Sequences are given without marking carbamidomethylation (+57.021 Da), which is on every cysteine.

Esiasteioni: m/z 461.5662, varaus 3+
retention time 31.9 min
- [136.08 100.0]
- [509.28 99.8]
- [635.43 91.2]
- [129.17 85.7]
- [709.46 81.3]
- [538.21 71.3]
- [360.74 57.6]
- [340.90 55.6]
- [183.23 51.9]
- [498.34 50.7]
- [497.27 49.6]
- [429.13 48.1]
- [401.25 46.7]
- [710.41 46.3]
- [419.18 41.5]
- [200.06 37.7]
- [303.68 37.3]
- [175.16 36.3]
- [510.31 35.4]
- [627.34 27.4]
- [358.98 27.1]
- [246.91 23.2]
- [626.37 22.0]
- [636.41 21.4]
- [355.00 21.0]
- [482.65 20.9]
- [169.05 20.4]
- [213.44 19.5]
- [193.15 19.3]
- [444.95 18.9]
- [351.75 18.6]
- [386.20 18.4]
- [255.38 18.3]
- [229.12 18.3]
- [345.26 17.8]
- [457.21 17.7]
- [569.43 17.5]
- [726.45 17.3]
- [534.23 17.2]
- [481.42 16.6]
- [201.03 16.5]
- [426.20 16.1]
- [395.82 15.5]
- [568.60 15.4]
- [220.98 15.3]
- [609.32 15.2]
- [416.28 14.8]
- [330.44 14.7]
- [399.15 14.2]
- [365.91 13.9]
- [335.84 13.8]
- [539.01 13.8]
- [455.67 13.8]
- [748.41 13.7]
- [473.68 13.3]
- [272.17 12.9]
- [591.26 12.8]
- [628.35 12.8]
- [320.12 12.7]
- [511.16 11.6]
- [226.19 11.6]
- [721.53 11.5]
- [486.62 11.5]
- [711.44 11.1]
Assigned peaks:
* 175.16 = y1 +R
* 419.18 = y3 +IM
* 534.23 = y4 +D
* 627.34 = y10++
* 401.25 = b3 +EDR
* 538.21 = b4 +H
* 365.91 = b6-H2O++ or y6-H2O++
* 635.43 = y5 or b5
* 748.41 = y6 or b6
* 539.01 = b4 isotope
Peptide matches:
  EDRHPITDIMR: 99%
Modifications: none
Calculated monoisotopic mass: 1381.6772 Da
Error: -0.3 ppm
Bonds covered: 6 of 10
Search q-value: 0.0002
Taxon: Methylorubrum extorquens
Precursor neutral mass: 1381.677 Da

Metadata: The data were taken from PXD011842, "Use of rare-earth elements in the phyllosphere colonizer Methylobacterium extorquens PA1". Origin (species): Methylorubrum extorquens PA1. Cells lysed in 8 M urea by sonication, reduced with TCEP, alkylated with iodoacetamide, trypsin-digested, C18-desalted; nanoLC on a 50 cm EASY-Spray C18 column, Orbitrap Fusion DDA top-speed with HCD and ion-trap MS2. Sample details: strain: PA1; material: bacterial cells; setting: in planta (Arabidopsis thaliana phyllosphere). Digested with trypsin. Instrument = Orbitrap Fusion; fragmentation = HCD. Fragment tolerance: 0.5 m/z.